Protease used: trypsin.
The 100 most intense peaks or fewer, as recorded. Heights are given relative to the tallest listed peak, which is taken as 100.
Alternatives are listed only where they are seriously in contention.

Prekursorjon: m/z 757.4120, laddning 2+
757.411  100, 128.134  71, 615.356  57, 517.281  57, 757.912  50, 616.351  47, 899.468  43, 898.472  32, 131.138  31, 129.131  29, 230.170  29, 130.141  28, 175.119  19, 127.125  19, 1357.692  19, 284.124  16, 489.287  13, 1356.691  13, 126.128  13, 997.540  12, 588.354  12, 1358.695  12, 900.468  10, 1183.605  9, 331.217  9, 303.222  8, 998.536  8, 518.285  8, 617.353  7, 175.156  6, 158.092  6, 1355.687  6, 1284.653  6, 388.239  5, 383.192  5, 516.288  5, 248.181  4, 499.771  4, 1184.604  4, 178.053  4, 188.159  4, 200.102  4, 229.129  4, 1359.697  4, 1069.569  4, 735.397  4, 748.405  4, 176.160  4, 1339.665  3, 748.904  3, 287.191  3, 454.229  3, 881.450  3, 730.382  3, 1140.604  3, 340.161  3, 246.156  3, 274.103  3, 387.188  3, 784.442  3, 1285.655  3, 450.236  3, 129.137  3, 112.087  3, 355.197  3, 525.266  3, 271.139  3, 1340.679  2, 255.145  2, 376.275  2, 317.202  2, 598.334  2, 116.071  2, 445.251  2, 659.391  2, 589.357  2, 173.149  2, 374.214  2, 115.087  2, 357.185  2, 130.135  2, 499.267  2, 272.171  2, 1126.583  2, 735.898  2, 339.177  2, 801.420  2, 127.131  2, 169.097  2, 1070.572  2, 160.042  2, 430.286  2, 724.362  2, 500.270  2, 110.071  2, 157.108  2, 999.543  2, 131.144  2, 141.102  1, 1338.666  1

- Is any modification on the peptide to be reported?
  Yes. Mods: a TMT 6/10/11-plex tag on the N-terminus.

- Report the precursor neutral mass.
  The m/z less the proton mass (1.00728), all multiplied by 2, is 1512.809 Da.

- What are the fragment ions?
  y1+ +R: 175.119
y2+ +A: 246.156
y3+ +Q: 374.214
y4+ +A: 445.251
y5+ +A: 516.288
y6+ +V: 615.356
y7+ +D: 730.382
y8+ +A: 801.420
y9+ +P: 898.472
y10+ +V: 997.540
y11+ +E: 1126.583
y12+ +G: 1183.605
b1+ +(tmt)-T: 331.217
b2+ +G: 388.239
b3+ +E: 517.281
b4+ +V: 616.351
b6+ +PA: 784.442
b7+ +D: 899.468
b9+ +VA: 1069.569
b10+ +A: 1140.604
y1-H2O+: 157.108
y1-NH3+: 158.092
y2-NH3+: 229.129
y3-NH3+: 357.185
b4-H2O+: 598.334
b7-H2O+: 881.450
a1+: 303.222
a3+: 489.287
a4+: 588.354
parent-H2O++: 748.405
parent++: 757.411
int. PA-CO: 141.102
int. PA: 169.097
int. AQ: 200.102
int. AAQ: 271.139
int. PAD: 284.124
int. GEVP: 383.192
int. PADVA: 454.229
int. PADVAA: 525.266
Imm-R-NH3: 112.087
whole tag: 230.170
reporter: 126.128
reporter: 127.125
reporter: 127.131
reporter: 128.134
reporter: 129.131
reporter: 129.137
reporter: 130.135
reporter: 130.141
reporter: 131.138
reporter: 131.144
b3+ iso1: 518.285
a4+ iso1: 589.357
b4+ iso1: 617.353
parent-H2O++ iso1: 748.904
parent++ iso1: 757.912
b7+ iso1: 900.468
y10+ iso1: 998.536
y10+ iso2: 999.543
b9+ iso1: 1070.572
y12+ iso1: 1184.604

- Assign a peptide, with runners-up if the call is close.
  (tmt)-TGEVPADVAAQAR (very high, 99%)

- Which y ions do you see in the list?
  y1, y2, y3, y4, y5, y6, y7, y8, y9, y10, y11 and y12.